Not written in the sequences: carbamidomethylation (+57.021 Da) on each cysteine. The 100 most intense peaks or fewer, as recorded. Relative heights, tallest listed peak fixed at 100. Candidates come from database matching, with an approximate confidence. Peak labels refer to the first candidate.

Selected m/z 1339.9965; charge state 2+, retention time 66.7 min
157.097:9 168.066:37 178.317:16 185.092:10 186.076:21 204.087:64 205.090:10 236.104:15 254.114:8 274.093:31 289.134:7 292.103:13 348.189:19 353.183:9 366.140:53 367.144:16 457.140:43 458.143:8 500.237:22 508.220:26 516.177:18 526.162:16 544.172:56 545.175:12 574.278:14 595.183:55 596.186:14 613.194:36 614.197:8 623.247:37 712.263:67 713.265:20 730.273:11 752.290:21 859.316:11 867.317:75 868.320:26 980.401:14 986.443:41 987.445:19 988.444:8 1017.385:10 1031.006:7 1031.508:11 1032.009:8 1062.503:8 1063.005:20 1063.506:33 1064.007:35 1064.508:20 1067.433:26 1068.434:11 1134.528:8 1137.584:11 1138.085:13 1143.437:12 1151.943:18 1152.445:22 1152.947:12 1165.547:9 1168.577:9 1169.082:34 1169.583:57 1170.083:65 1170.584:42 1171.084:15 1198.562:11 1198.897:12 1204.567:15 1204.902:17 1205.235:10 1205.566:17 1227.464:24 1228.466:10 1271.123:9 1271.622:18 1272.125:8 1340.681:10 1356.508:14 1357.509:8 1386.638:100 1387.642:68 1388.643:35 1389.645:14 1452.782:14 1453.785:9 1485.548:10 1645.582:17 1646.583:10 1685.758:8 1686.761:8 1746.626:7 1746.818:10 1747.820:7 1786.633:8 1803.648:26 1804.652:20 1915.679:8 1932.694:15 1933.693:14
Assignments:
* 348.189 = y3+ +KSN
* 508.220 = y4+ +C
* 623.247 = y5+ +D
* 752.290 = y6+ +E
* 867.317 = y7+ +D
* 980.401 = y8+ +I
* 1067.433 = y9+ +S
* 1227.464 = y10+ +C
* 1356.508 = y11+ +E
* 1485.548 = y12+ +E
* 1645.582 = y13+ +C
* 1746.626 = y14+ +T
* 1803.648 = y15+ +G
* 1932.694 = y16+ +E
* 1151.943 = y20++
* 1786.633 = y15-NH3+
* 1915.679 = y16-NH3+
* 1143.437 = y20-NH3++
* 500.237 = internal-PSSVE
* 868.320 = y7+ isotope
* 1068.434 = y9+ isotope
* 1152.445 = y20++ isotope
* 1152.947 = y20++ 2nd isotope
* 1228.466 = y10+ isotope
* 1357.509 = y11+ isotope
* 1646.583 = y13+ isotope
* 1804.652 = y15+ isotope
* 1933.693 = y16+ isotope
Plausible peptides: {"CTDPSSVEGTCEECSIDEDCKSN": 0.99}
Molecular formula: C100H159N29O49S4 | Calculated mass: 2677.9724 Da | Error: +2.2 ppm | Share of listed intensity explained: 25% | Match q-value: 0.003 | From protein: Uromodulin (UMOD, P07911) | Position in protein: 287-309 | Protein's organism: Homo sapiens | Specificity: one end was not made by the enzyme | Order not shown by the fragments: C1-D3, P4-V7, K21-N23

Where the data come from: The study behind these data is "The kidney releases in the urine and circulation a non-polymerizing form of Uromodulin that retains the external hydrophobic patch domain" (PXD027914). The sample was prepared from Homo sapiens. Sample details: method: Orbitrap Fusion Lumos, chymotrypsin digest, EThcD. enzyme=chymotrypsin. Fragmentation was done with HCD.